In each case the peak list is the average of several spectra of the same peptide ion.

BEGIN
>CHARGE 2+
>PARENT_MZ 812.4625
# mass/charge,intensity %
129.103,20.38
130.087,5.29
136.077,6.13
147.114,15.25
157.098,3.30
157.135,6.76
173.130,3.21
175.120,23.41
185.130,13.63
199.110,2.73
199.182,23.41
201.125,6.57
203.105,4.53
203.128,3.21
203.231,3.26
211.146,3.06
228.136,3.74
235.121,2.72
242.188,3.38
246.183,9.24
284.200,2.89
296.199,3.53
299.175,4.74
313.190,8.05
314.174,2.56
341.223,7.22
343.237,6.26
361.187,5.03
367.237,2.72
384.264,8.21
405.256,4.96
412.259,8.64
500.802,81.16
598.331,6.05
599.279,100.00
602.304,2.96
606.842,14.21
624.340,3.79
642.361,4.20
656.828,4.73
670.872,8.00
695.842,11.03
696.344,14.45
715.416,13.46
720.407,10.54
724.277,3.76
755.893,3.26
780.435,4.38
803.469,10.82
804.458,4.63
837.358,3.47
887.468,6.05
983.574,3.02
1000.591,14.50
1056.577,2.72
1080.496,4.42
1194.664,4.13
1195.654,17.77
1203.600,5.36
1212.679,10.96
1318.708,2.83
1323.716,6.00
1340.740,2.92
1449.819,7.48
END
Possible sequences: {"ALVGAPDGSLIIRGER": 0.90}
Modified residues: none
Formula: C70H122N22O22
Cleavages seen: 7 of 15
Residues the ladder does not order: A1-L2, P6-D7, G8-R13, G14-E15
Marked peaks: y9^2 at 500.802 | y1 at 175.120 | internal VG-CO at 129.103 | y11-NH3 at 1195.654 | y9 at 1000.591 | y11^2 at 606.842 | b2 at 185.130 | y11 at 1212.679 | precursor-H2O^2 at 803.469 | y14^2 at 720.407 | b5 at 412.259 | a5 at 384.264 | y13^2 at 670.872 | b15 at 1449.819 | b4 at 341.223 | a2 at 157.135 | internal SL at 201.125 | y11-NH3^2 at 598.331 | y13-NH3 at 1323.716 | y3 at 361.187 | y12^2 at 642.361 | y11-H2O at 1194.664 | b7 at 624.340 | internal VGA at 228.136 | internal VG at 157.098 | internal SL-CO at 173.130 | y9-NH3 at 983.574 | y13 at 1340.740 | b3 at 284.200

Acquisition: Taxonomy: Escherichia coli. The technique used to fragment the peptides was HCD.